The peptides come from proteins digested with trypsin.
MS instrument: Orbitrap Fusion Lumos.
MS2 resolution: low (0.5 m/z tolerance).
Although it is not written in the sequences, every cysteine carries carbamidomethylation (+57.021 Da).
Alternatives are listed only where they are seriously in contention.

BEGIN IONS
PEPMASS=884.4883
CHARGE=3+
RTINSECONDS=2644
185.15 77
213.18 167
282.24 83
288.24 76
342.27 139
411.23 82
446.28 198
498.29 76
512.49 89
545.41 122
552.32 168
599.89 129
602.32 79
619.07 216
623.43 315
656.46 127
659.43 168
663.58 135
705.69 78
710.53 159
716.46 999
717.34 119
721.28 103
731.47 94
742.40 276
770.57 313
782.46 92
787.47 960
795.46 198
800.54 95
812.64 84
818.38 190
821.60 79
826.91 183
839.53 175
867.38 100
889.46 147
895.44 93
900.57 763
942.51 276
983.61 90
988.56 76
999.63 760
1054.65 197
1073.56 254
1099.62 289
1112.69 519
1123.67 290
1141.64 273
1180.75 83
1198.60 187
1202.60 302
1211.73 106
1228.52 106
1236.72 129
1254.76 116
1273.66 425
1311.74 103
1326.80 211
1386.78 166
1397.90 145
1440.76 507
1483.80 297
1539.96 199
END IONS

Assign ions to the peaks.
446.28 [y4], 545.41 [y5 +V], 659.43 [y6 +N], 716.46 [y7 +G], 787.47 [y8 +A], 900.57 [y9 +L], 999.63 [y10 +V], 1112.69 [y11 +I], 1211.73 [y12 +V], 1326.80 [y13 +D], 1397.90 [y14 +A], 213.18 [b2 +VL], 342.27 [b3 +E], 552.32 [b5 +PI], 623.43 [b6 +A], 710.53 [b7 +S], 839.53 [b8 +E], 983.61 [b10 +SG], 1141.64 [b12 +AS], 1254.76 [b13 +I], 663.58 [b14^2 +A], 1440.76 [b15 +D], 721.28 [b15^2], 1539.96 [b16 +V], 770.57 [b16^2], 826.91 [b17^2 +I], 821.60 [b8-H2O], 1236.72 [b13-H2O], 619.07 [b13-H2O^2], 185.15 [a2], 717.34 [y7 13C]

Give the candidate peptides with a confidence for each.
{"VLEPIASESGASIADVIVLAGNVGIEK": 0.99}

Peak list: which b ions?
b2, b3, b5, b6, b7, b8, b10, b12, b13, b14, b15, b16 and b17.

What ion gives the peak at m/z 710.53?
Ion b7 is the peak at m/z 710.53: the first 7 residues (VLEPIAS), charge 1+.

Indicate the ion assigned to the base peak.
Ion y7 is the peak at m/z 716.46: the last 7 residues (GNVGIEK), charge 1+.

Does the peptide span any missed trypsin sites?
Zero.